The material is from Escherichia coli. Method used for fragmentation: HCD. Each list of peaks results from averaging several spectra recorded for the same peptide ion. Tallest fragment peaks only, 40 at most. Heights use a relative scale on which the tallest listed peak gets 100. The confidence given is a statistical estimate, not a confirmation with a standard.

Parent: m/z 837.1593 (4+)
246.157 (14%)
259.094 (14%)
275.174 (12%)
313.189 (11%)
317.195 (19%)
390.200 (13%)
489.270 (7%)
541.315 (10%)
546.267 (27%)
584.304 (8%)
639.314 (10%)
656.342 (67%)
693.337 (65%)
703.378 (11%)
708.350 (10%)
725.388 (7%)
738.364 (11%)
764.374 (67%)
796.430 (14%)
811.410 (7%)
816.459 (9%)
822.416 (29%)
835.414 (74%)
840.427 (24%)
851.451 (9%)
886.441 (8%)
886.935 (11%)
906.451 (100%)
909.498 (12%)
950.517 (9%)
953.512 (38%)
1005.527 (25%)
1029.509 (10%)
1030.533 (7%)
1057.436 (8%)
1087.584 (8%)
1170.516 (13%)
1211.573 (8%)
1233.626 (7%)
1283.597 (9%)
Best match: RVEIDPSLLEDDK(succ)EMLEDLVAAAFNDAAR [strong]
Modifications: succinylation on K13
Molecular formula: C143H229N37O53S
Calculated monoisotopic mass: 3344.6082 Da
Backbone bonds with an ion: 9 of 28
From protein: Nucleoid-associated protein YbaB (ybaB, P0A8B5)
Residues: 54-82
Species: Escherichia coli
Peak annotations: y2 (246.157) | VAAA internal (313.189) | y3 (317.195) | y5 (546.267) | y6 (693.337) | y7 (764.374) | y8 (835.414) | y9 (906.451) | y10 (1005.527) | y12 (1233.626)